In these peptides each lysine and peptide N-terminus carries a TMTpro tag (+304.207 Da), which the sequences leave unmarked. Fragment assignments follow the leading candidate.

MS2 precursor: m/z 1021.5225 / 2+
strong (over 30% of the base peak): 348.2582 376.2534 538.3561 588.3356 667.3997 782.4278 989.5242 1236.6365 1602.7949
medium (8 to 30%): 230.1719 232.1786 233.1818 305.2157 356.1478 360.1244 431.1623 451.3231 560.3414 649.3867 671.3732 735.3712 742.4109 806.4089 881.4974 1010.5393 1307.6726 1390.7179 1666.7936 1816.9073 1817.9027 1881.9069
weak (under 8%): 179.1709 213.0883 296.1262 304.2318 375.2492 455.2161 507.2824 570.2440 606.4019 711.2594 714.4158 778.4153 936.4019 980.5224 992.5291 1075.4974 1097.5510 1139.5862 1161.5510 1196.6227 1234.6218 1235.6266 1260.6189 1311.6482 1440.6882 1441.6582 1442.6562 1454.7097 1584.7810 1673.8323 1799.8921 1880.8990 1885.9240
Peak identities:
451.3231 y1
538.3561 y2
667.3997 y3
782.4278 y4
881.4974 y5
1010.5393 y6
1139.5862 y7
1236.6365 y8
1307.6726 y9
1454.7097 y10
1666.7936 y12
376.2534 b1
588.3356 b3
735.3712 b4
806.4089 b5
1161.5510 b8
1260.6189 b9
649.3867 y3-H2O
992.5291 y6-H2O
1390.7179 y10-CH4SO
1602.7949 y12-CH4SO
671.3732 b4-CH4SO
742.4109 b5-CH4SO
1097.5510 b8-CH4SO
1196.6227 b9-CH4SO
1311.6482 b10-CH4SO
1440.6882 b11-CH4SO
348.2582 a1
560.3414 a3
778.4153 a5
989.5242 parent-CH4SO++
213.0883 internal-PD
356.1478 internal-PEE
360.1244 internal-PDM[Oxidation]
431.1623 internal-PDM[Oxidation]A
455.2161 internal-PEEV
570.2440 internal-PEEVD
305.2157 cleaved tag
Candidates: {"APDM[Oxidation]APEEVDESK": 0.99}
Modifications: oxidation on M4; Theoretical neutral mass: 2041.0171 Da; Error: +6.5 ppm; Bonds covered: 11 of 12; Neutral mass: 2041.030 Da; Order taken from the database: P2-D3

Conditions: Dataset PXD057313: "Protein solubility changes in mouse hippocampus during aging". This sample is of Mus musculus origin. Hippocampal tissue fractions run on short gels, in-gel trypsin digestion, TMT18-plex labelling, pooled, basic pH RP fractionation, nano C18 90 min gradient LC-MS/MS on Orbitrap Exploris 480, data-dependent HCD. The sample: run type: fraction series; material: hippocampus; fraction: 11. enzyme=trypsin. Tandem mass spectra were obtained on Orbitrap Exploris 480 by means of HCD fragmentation.